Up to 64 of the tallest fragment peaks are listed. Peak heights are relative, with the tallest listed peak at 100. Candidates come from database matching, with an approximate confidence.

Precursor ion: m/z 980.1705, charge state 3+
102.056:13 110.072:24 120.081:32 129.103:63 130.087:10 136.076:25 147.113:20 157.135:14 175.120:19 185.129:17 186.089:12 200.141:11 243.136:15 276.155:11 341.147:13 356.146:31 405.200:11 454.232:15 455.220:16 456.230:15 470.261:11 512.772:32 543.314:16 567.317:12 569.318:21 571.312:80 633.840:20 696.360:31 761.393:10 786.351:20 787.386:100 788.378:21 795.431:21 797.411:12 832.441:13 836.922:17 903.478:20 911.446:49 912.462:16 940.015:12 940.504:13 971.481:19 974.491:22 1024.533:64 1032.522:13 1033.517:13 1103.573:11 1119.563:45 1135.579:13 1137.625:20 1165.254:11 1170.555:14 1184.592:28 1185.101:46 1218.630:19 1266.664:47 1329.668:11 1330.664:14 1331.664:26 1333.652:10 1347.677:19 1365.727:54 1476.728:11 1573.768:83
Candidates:
1. KAEEIPENIIEVPEEVSEAAEKVEEK, 99%
Calculated mass: 2937.4706 Da
Bond coverage: 19 of 25
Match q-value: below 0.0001
Protein match: Uncharacterized protein (MMP0373, Q6M098)
Residues: 54-79
Organism: Methanococcus maripaludis
Precursor neutral mass: 2937.490 Da
Order not shown by the fragments: K1-A2, E3-I5, P6-E7, E21-V23
Assignments:
102.056 13 immonium E
110.072 24 unknown
120.081 32 unknown
129.103 63 y1-H2O
130.087 10 y1-NH3
136.076 25 unknown
147.113 20 y1
157.135 14 unknown
175.120 19 unknown
185.129 17 unknown
186.089 12 unknown
200.141 11 b2
243.136 15 internal-EI
276.155 11 y2
341.147 13 internal-PEN
356.146 31 internal-PEE
405.200 11 y3
454.232 15 internal-IPEN
455.220 16 unknown
456.230 15 b8++
470.261 11 internal-ENII
512.772 32 b9++
543.314 16 a5
567.317 12 internal-PENII
569.318 21 b10++
571.312 80 b5
633.840 20 b11++
696.360 31 internal-PENIIE
761.393 10 y6
786.351 20 unknown
787.386 100 y14++
788.378 21 unknown
795.431 21 unknown
797.411 12 b7
832.441 13 y7
836.922 17 y15++
903.478 20 y8
911.446 49 b8
912.462 16 unknown
940.015 12 unknown
940.504 13 unknown
971.481 19 unknown
974.491 22 p-NH3+++
1024.533 64 b9
1032.522 13 y9
1033.517 13 y9 13C
1103.573 11 unknown
1119.563 45 y10
1135.579 13 unknown
1137.625 20 b10
1165.254 11 unknown
1170.555 14 unknown
1184.592 28 y21++
1185.101 46 y21++ 13C
1218.630 19 y11
1266.664 47 b11
1329.668 11 y12-H2O
1330.664 14 y12-NH3
1331.664 26 unknown
1333.652 10 unknown
1347.677 19 y12
1365.727 54 b12
1476.728 11 y13
1573.768 83 y14

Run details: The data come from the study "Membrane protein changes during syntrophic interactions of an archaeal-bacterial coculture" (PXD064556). The study's record names Nitratidesulfovibrio vulgaris str. Hildenborough and Methanococcus maripaludis S2. Sample details: material: whole cells; medium: CCMA medium, anaerobic, 37 °C; time: stationary phase. The sample was digested using trypsin. For these measurements the instrument was Orbitrap Exploris 480 and fragmentation was done by HCD.